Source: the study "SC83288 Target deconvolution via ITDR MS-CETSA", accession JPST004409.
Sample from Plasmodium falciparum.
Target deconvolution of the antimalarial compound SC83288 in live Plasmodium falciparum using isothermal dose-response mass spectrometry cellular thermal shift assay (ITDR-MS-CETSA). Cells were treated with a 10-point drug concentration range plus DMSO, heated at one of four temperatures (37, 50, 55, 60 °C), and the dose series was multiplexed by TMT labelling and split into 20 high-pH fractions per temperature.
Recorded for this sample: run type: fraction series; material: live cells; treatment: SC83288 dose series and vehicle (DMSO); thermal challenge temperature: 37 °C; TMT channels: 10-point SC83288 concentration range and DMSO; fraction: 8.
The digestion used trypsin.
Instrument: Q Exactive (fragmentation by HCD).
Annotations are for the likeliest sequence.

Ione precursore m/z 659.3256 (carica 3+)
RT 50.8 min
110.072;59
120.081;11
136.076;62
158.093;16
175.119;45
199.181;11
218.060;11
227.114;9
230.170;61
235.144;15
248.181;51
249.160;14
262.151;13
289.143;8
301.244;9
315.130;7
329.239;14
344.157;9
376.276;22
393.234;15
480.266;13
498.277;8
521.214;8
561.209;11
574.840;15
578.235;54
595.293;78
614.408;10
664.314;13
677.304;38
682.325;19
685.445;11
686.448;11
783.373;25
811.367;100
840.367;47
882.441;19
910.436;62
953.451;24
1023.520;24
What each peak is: 175.119 y1, 521.214 y4, 578.235 y5, 677.304 y6, 840.367 y7, 953.451 y8, 393.234 b1, 480.266 b2, 595.293 b3, 682.325 b4, 811.367 b5, 910.436 b6, 1023.520 b7, 158.093 y1-17, 344.157 y3-17, 561.209 y5-17, 783.373 y14-18^2, 664.314 b4-18, 882.441 a6, 218.060 internal GC[+57.0215], 136.076 imm Y, 230.170 tag ion
Suggested sequence: [+229.1629]-YSN[+0.9840]SEVIIYVGC[+57.0215]GER (prob. 99%)
Error: -0.5 ppm
Share of listed intensity explained: 72%
Bonds covered: 12 of 14
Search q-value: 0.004
From protein: V-type proton ATPase catalytic subunit A (vapA, Q76NM6)
Taxon: Plasmodium falciparum
Neutral mass: 1974.955 Da